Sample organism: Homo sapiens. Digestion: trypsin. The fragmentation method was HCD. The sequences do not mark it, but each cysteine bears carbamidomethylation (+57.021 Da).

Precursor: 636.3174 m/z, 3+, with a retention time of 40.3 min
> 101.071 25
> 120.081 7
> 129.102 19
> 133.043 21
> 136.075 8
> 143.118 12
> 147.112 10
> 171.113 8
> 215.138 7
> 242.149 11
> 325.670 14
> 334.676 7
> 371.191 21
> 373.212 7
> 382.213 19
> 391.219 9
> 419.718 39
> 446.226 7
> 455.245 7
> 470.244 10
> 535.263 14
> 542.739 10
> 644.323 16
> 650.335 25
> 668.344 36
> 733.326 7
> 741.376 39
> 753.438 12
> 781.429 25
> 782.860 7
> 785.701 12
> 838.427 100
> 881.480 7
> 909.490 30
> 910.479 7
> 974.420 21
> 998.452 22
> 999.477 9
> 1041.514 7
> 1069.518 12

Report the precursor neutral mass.
(m/z − 1.00728) × 3 = 1905.930 Da.

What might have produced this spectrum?
ARAGGGPTLQCPPPSSPEK, secure, 99%

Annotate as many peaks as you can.
immonium Q 101.07
y1-H2O 129.10
immonium C(cam) 133.04
y1 147.11
internal-TL 215.14
internal-LQ 242.15
b8-H2O++ 325.67
b8++ 334.68
y7++ 371.19
y3 373.21
b9-H2O++ 382.21
b9++ 391.22
y8++ 419.72
b10++ 455.25
b6 470.24
b11++ 535.26
y6 644.32
b8-H2O 650.34
b8 668.34
y7 741.38
a9 753.44
b9 781.43
y8 838.43
b10 909.49
y9 998.45
b11 1069.52

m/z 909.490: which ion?
The peak at m/z 909.490 is assigned to b10, which represents the first 10 residues (ARAGGGPTLQ), charge 1+.

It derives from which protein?
Membrane-bound acylglycerophosphatidylinositol O-acyltransferase MBOAT7 (MBOAT7, Q96N66), residues 270 to 288.

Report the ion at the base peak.
At m/z 838.427 the ion is y8, which denotes the last 8 residues (PPPSSPEK), charge 1+.

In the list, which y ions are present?
y1, y3, y6, y7, y8 and y9.